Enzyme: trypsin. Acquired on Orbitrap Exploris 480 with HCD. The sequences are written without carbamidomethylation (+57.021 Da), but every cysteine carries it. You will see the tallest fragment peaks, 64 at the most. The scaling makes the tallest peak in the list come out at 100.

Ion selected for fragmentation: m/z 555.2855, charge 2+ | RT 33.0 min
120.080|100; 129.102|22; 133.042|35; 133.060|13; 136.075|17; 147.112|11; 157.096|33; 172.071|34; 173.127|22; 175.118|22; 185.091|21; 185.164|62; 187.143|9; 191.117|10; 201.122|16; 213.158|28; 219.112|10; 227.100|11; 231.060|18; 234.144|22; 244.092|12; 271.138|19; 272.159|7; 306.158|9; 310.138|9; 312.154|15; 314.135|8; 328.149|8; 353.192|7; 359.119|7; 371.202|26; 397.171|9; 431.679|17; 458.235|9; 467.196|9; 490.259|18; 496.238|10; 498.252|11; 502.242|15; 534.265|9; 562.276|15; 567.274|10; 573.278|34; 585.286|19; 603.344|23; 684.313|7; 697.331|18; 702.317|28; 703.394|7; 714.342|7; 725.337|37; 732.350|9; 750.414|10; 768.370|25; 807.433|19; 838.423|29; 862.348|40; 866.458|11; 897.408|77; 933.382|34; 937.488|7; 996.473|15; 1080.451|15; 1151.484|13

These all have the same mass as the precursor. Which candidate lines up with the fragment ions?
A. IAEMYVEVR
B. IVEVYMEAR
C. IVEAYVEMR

Candidate C. Count the b and y ions that match: 2 for A, 5 for B and 8 for C.

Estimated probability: 0.99
Assignments:
y(7)	897.408
a(2)	185.164
b(2)	213.158
y(6)	768.370
y(1)	175.118
y(5)	697.331
imm(Y)	136.075
y(8)	996.473
y(2)	306.158
y(4)	534.265